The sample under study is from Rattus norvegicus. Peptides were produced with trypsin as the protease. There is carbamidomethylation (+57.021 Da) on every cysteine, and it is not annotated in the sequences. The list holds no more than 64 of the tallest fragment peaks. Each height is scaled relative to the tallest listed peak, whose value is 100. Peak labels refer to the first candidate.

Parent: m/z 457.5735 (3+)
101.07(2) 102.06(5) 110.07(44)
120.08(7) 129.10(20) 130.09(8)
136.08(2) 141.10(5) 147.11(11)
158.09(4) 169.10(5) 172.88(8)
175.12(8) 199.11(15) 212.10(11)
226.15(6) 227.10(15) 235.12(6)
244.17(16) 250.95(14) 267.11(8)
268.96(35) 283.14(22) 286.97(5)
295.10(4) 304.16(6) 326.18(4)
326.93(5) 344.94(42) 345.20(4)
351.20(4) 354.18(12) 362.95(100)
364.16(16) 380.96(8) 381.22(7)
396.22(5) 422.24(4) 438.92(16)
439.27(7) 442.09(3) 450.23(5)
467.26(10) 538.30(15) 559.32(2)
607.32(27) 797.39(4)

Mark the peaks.
ion	m/z
imm E	102.06
imm H	110.07
y1-H2O	129.10
y1-NH3	130.09
a2	141.10
y1	147.11
b2	169.10
y2-H2O	226.15
y2	244.17
b3	283.14
y5++	304.16
a4	326.18
b4	354.18
PEH internal	364.16
y3	381.22
PNAL internal	396.22
a5	439.27
b5-NH3	450.23
b5	467.26
b6	538.30
y5	607.32

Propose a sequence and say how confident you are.
APNALAPEPEHPK
Probability correct: 0.99

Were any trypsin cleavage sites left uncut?
There are none.

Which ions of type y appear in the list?
y1, y2, y3 and y5.

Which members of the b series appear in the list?
b2, b3, b4, b5 and b6.

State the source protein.
Adenylate kinase 2, mitochondrial (Ak2, A6ISG8), residues 2 to 14.